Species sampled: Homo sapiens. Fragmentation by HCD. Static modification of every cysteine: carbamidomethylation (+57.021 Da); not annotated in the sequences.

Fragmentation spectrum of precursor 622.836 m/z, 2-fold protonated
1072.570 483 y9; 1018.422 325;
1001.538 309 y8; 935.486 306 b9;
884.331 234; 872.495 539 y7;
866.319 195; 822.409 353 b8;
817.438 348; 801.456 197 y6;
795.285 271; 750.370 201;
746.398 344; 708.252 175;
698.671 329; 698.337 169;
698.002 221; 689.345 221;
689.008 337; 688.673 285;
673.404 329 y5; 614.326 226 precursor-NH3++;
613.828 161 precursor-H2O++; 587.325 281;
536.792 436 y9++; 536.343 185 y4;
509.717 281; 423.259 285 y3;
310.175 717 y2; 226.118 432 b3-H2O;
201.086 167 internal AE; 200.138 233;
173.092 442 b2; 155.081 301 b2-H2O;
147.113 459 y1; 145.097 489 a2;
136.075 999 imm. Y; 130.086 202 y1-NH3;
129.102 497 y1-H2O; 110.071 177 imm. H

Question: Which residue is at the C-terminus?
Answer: Lysine (K).

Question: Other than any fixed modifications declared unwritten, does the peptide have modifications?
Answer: No, nothing to report.

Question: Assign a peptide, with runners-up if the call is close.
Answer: ATAEAQHIIYK [almost certain]

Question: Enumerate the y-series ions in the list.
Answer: y1, y2, y3, y4, y5, y6, y7, y8 and y9.

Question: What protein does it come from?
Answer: Ethanolamine-phosphate phospho-lyase (ETNPPL, Q8TBG4), residues 381 to 391.

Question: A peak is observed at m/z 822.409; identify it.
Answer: What appears at m/z 822.409 is b8, namely the first 8 residues (ATAEAQHI), charge 1+.

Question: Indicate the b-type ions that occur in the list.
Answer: b2, b8 and b9.